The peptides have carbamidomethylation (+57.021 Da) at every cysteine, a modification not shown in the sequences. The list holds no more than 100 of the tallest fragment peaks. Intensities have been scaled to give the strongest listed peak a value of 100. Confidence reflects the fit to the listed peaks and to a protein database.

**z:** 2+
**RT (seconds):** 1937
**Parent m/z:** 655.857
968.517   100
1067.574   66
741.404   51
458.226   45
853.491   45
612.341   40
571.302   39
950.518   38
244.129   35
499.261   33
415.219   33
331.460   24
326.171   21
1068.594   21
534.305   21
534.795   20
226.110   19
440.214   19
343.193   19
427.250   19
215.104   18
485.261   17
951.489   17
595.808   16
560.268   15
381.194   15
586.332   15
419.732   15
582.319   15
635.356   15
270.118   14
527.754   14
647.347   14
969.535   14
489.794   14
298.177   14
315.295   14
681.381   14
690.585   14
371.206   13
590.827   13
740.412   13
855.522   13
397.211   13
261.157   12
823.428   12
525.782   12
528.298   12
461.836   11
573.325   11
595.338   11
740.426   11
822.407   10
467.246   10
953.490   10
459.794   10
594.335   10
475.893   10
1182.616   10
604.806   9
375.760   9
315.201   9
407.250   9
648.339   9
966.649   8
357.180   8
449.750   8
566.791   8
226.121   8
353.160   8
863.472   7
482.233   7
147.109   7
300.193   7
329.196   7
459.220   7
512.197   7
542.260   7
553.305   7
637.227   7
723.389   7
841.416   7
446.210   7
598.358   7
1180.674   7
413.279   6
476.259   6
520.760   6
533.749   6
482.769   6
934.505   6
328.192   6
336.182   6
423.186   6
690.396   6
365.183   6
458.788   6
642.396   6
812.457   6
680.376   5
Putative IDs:
1) [Carbamyl]-SLVDLQLTHNK	probable, 85%
Mods: carbamylation on the N-terminus | Calculated mass: 1309.6990 Da | Intensity explained: 48% | Measured neutral mass: 1309.699 Da
Identified fragments:
- y2, 261.157
- y4, 499.261
- y5, 612.341
- y6, 740.412
- y7, 853.491
- y7 2+, 427.250
- y8, 968.517
- y9, 1067.574
- y9 2+, 534.305
- y10, 1180.674
- y10 2+, 590.827
- b2, 244.129
- b3, 343.193
- b4, 458.226
- b5, 571.302
- b7, 812.457
- b9 2+, 525.782
- y3-NH3, 381.194
- y4-NH3, 482.233
- y5-H2O, 594.335
- y6-NH3, 723.389
- y8-H2O, 950.518
- y8-NH3, 951.489
- y10-NH3 2+, 582.319
- b2-H2O, 226.121
- b4-H2O, 440.214
- b5-H2O, 553.305
- a3, 315.201
- p-NH3 2+, 647.347
- VD internal, 215.104
- THN internal, 353.160
- DLQ internal, 357.180

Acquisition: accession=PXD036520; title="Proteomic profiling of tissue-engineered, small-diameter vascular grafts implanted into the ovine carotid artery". Organism(s): Ovis aries. Tissue homogenised in T-PER with protease inhibitors, acetone precipitation, urea, DTT/iodoacetamide, trypsin digestion, stage-tip desalting; label-free shotgun UHPLC-MS/MS on timsTOF Pro. The protease here was trypsin. The spectra were recorded on timsTOF Pro.